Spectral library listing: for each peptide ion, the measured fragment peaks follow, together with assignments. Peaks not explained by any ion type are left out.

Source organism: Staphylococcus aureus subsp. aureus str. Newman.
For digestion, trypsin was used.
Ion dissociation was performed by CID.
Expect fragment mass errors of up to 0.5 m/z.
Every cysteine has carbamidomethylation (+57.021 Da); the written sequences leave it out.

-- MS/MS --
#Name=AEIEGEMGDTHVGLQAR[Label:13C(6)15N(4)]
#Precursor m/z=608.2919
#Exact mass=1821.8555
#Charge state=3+
Product m/z | rel_int | annotation
:--- | :--- | :---
819.89 | 28 | b16++
812.09 | 1000 | y15++
761.48 | 23 | b7 iso1
760.42 | 41 | b7
755.52 | 843 | y14++
746.59 | 110 | y14-H2O++
690.97 | 745 | y13++
662.26 | 68 | y12++
597.99 | 166 | y11++
554.41 | 34 | y5
541.70 | 504 | y15+++
532.33 | 142 | y10++
443.19 | 43 | b4
314.21 | 38 | b3
201.03 | 61 | b2
Confidence: 99%

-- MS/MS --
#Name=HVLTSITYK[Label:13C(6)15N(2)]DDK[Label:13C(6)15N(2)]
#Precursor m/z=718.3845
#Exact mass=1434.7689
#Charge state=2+
Product m/z | rel_int | annotation
:--- | :--- | :---
1299.80 | 45 | y11 iso1
1298.81 | 99 | y11
1200.69 | 92 | y10 iso1
1199.73 | 1000 | y10
1181.76 | 131 | y10-H2O
1166.77 | 172 | b10
1148.75 | 44 | b10-H2O
1087.62 | 42 | y9 iso1
1086.65 | 253 | y9
1051.66 | 49 | b9
985.59 | 120 | y8
915.55 | 39 | b8
898.53 | 78 | y7
897.56 | 52 | b8-H2O
785.47 | 102 | y6
709.23 | 531 | precursor-H2O++
684.39 | 75 | y5
651.44 | 57 | b6
633.44 | 59 | b6-H2O
600.43 | 45 | y10++
521.42 | 44 | y4
451.25 | 54 | b4
350.34 | 49 | b3
332.20 | 128 | b3-H2O
270.08 | 58 | y2
237.09 | 184 | b2
Confidence: 90%